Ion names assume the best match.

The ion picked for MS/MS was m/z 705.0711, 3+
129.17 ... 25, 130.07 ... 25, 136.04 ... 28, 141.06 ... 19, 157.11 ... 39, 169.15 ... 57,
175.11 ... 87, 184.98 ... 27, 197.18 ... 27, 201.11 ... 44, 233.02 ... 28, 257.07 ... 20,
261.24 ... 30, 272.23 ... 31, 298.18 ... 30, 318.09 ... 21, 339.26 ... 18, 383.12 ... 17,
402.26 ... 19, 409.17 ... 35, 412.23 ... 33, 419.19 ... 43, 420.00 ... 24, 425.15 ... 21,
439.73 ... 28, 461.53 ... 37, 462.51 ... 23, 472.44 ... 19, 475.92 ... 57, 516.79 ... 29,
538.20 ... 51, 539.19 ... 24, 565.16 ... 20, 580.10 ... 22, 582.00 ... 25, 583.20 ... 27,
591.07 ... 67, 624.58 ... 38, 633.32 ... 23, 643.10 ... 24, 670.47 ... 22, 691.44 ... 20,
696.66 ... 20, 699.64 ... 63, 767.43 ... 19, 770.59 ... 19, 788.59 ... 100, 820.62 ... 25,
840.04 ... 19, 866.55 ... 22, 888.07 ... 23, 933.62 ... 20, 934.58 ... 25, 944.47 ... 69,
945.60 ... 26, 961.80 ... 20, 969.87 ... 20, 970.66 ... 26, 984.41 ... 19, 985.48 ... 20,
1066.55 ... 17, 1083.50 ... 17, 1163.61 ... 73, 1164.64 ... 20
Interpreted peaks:
175.11,y1 +R
425.15,y3 +LH
538.20,y4 +L
866.55,y7 +NVD
1066.55,y9 +AE
1163.61,y10 +P
516.79,y14+++
412.23,b3 +VRR
419.19,b8++
475.92,b9++ +L
624.58,b12++ +PAE
788.59,b15++ +NVD
157.11,y1-H2O
539.19,y4 isotope
1164.64,y10 isotope
Proposed sequence: VRRPGGLTLPAENVDLLHR, 90%
Calculated monoisotopic mass: 2112.1916 Da | Share of listed intensity explained: 33% | Bonds covered: 9 of 18 | Protein: Alpha-methylacyl-CoA racemase (far, I7G8P8) | Organism: Mycolicibacterium smegmatis

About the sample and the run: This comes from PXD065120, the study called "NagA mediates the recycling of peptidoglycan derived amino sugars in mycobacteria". The analysed material came from Mycolicibacterium smegmatis. The sample: material: whole cells; medium: Middlebrook 7H9; time: mid-exponential phase (OD600 0.8); genotype: nagA deletion mutant. The sample was digested using trypsin. Run on Orbitrap Fusion. Fragment m/z values are accurate only to about 0.5.